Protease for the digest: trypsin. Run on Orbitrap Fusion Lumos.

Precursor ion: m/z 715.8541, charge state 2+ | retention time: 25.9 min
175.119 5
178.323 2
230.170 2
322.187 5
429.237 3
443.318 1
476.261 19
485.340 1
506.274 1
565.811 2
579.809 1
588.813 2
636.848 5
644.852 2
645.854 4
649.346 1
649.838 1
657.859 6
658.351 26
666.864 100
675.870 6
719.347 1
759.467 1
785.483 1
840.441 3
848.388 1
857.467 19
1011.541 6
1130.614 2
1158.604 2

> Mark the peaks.
175.119 (y1 +R), 322.187 (y2 +F), 485.340 (b2 +(tmt)-VR), 857.467 (b6), 429.237 (b6++), 476.261 (y4-H3PO4), 719.347 (y7-H3PO4), 848.388 (y8-H3PO4), 840.441 (b6-NH3), 1011.541 (b8-H3PO4), 506.274 (b8-H3PO4++), 1158.604 (b9-H3PO4), 579.809 (b9-H3PO4++), 666.864 (precursor-H3PO4++), 230.170 (cleaved tag)

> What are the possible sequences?
(tmt)-VREGADAT(ph)FR - 0.99

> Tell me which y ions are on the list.
y1 and y2.

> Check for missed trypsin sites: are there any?
Missed cleavages: 1; C-terminal to R2.

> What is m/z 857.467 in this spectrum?
m/z 857.467 is b6: the first 6 residues (VREGAD), charge 1+.

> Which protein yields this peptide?
Obscurin (Obscn, A2AAJ9), residues 120 to 129.